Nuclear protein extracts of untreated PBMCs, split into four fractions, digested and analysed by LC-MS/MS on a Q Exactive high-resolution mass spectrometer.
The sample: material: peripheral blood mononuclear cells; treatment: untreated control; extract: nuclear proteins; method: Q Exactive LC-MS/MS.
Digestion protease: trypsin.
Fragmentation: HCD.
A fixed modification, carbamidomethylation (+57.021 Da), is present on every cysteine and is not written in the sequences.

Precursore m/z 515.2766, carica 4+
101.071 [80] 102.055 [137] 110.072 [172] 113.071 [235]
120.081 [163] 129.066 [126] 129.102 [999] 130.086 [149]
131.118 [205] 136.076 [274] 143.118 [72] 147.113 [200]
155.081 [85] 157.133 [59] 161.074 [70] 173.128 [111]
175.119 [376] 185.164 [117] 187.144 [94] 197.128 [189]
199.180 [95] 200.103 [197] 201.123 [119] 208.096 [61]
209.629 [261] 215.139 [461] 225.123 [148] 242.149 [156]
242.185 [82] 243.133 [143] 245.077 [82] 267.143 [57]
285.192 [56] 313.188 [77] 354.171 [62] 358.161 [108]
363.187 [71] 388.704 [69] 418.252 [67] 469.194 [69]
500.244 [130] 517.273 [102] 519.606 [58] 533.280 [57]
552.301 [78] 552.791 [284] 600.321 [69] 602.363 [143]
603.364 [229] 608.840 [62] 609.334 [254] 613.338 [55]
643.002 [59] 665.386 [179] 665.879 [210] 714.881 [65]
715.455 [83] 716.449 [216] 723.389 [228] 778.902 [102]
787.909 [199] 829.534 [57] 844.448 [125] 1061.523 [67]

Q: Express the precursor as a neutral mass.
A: (m/z − 1.00728) × 4 = 2057.077 Da.

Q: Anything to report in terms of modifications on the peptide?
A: Yes, it carries deamidation on N14.

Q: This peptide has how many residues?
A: Its length is 17 residues.

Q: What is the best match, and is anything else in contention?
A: IQELEDLLAKEKDN[+0.9840]SRR (0.99)

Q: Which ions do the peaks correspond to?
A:
immonium Q: 101.071
immonium E: 102.055
y1: 175.119
y3^2+: 209.629
b2-NH3: 225.123
b2: 242.149
y4^2+: 267.143
int. LED: 358.161
y6^2+: 388.704
y3: 418.252
y8^2+: 517.273
y4: 533.280
y9^2+: 552.791
y10^2+: 609.334
y11^2+: 665.879
y12-NH3^2+: 714.881
y12^2+: 723.389
y13-H2O^2+: 778.902
y13^2+: 787.909
y14^2+: 844.448

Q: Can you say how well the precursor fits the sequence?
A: Error +1.0 ppm vs. calculated m/z 515.2761.